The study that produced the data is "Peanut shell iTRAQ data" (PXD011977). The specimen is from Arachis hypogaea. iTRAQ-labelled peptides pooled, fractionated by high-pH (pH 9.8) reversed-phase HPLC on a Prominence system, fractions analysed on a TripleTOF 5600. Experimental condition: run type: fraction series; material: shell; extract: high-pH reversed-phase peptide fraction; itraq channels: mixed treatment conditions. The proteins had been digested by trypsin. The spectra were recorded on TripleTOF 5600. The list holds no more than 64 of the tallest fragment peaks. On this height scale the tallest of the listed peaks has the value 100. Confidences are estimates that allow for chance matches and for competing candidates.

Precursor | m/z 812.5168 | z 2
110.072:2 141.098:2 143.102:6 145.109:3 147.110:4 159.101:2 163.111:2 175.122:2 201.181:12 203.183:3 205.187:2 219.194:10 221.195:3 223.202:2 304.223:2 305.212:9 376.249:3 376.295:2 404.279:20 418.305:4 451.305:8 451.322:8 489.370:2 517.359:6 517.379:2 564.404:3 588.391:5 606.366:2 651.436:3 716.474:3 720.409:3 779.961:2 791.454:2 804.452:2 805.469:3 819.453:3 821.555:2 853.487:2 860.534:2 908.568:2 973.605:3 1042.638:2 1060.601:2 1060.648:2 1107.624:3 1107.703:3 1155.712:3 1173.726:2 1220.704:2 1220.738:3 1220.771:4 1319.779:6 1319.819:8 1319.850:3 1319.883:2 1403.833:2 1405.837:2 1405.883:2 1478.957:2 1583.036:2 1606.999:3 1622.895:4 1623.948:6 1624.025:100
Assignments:
451.322,y1 +K(itraq8)
564.404,y2 +L
651.436,y3 +S
821.555,y5 +GL
908.568,y6 +S
1220.738,y9 +LAQ
404.279,b1 +(itraq8)-V
517.359,b2 +L
588.391,b3 +A
716.474,b4 +Q
973.605,b7 +SGL
1060.648,b8 +S
1173.726,b9 +L
1042.638,b8-H2O
1155.712,b9-H2O
489.370,a2
1624.025,precursor
305.212,tag ion
Best hit: (itraq8)-VLAQSGLSLK(itraq8) [0.99]
Modifications: an iTRAQ 8-plex tag on the N-terminus and an iTRAQ 8-plex tag on K10 | Formula: C59[13C]14H130N18[15N]2O20 | Calculated monoisotopic mass: 1623.0181 Da | Precursor mass error: +0.6 ppm | Bonds covered: 8 of 9 | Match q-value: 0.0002 | Order not fixed by the main ion series: G6-L7